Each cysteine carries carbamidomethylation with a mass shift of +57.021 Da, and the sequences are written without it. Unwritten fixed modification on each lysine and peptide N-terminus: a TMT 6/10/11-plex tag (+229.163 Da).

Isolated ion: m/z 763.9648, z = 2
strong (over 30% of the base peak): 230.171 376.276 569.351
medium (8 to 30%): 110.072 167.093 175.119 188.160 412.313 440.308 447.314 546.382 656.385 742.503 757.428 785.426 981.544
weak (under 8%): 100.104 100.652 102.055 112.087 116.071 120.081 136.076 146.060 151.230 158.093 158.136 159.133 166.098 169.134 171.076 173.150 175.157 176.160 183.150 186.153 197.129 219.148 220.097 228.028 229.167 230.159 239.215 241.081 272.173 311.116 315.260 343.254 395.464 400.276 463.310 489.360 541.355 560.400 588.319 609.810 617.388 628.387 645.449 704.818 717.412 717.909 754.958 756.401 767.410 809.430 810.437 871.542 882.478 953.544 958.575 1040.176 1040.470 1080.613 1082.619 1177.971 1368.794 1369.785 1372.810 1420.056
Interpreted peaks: 102.06 -> imm. E | 169.13 -> int PV-CO | 197.13 -> int PV | 230.17 -> whole tag | 376.28 -> y1 | 412.31 -> a2 | 440.31 -> b2 | 447.31 -> y2 | 541.36 -> a3 | 546.38 -> y3 | 569.35 -> b3 | 628.39 -> a4 | 645.45 -> y4 | 656.39 -> b4 | 742.50 -> y5 | 754.96 -> parent-H2O²⁺ | 757.43 -> a5 | 767.41 -> b5-H2O | 785.43 -> b5 | 871.54 -> y6 | 882.48 -> b6 | 958.58 -> y7 | 981.54 -> b7 | 1080.61 -> b8
Matches:
1) PLESEPVVAK | very strong
Theoretical neutral mass: 1525.9121 Da
Protein match: Titin (Ttn, A2ASS6)
Residues: 28840-28849
Precursor neutral mass: 1525.915 Da
Specificity: one end was not made by the enzyme
Order not fixed by the main ion series: P1-L2

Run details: Taxon: Mus musculus. Recorded for this sample: strain: C57BL/6 background; material: tibialis anterior muscle; health: mixed: healthy and Duchenne muscular dystrophy models; time: 80 weeks of age; multiplexed genotypes: wild type, mdx, mdx52 (3 mice each); fraction: IEF fraction 53. Cleavage enzyme: trypsin. Instrument = Q Exactive; fragmentation = HCD.